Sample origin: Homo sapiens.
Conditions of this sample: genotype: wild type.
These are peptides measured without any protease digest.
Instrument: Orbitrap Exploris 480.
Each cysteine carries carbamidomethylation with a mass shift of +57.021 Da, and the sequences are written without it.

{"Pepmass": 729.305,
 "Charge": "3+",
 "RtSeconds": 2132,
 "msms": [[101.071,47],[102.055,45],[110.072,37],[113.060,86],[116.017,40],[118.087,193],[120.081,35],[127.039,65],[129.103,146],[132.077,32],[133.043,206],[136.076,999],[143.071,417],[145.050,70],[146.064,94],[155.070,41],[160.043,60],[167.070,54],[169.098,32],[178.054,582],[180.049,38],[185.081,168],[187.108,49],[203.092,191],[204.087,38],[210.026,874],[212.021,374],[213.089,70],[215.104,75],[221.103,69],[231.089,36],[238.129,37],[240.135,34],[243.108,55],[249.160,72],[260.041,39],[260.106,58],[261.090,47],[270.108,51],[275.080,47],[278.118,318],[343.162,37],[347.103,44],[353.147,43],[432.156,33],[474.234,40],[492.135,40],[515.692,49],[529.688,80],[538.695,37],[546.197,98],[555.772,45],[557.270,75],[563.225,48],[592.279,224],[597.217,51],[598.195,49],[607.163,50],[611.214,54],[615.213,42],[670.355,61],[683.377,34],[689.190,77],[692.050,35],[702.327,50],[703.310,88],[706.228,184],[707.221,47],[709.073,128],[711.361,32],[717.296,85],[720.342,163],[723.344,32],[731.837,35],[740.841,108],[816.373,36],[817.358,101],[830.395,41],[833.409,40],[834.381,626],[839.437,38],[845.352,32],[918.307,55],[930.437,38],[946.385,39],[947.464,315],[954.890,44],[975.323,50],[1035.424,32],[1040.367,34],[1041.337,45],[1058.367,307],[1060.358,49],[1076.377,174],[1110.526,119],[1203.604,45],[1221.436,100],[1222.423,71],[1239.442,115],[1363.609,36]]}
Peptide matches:
1. VDGCNCPDGTYLNQKGECV 99%
Mods: only the fixed ones | Elemental formula: C87H136N26O34S3 | Calculated monoisotopic mass: 2184.8874 Da | From protein: Mucin-6 (MUC6, Q6W4X9)
Labelled peaks: 101.071 (Imm-Q), 102.055 (Imm-E), 118.087 (y1), 133.043 (Imm-C(cam)), 136.076 (Imm-Y), 187.108 (a2), 213.089 (internal PD), 215.104 (b2), 243.108 (internal NQ), 260.106 (y2-H2O), 270.108 (internal PDG), 275.080 (internal CN), 278.118 (y2), 347.103 (internal GEC), 432.156 (b4), 474.234 (y8++), 492.135 (internal GCNC), 546.197 (b5), 555.772 (y9++), 592.279 (y5), 702.327 (y6-H2O), 703.310 (y6-NH3), 706.228 (b6), 720.342 (y6), 731.837 (y13-H2O++), 740.841 (y13++), 816.373 (y7-H2O), 817.358 (y7-NH3), 834.381 (y7), 918.307 (b8), 930.437 (y8-NH3), 946.385 (b17-NH3++), 947.464 (y8), 954.890 (b17++), 975.323 (b9), 1058.367 (b10-H2O), 1076.377 (b10), 1110.526 (y9), 1221.436 (b11-H2O), 1222.423 (b11-NH3), 1239.442 (b11)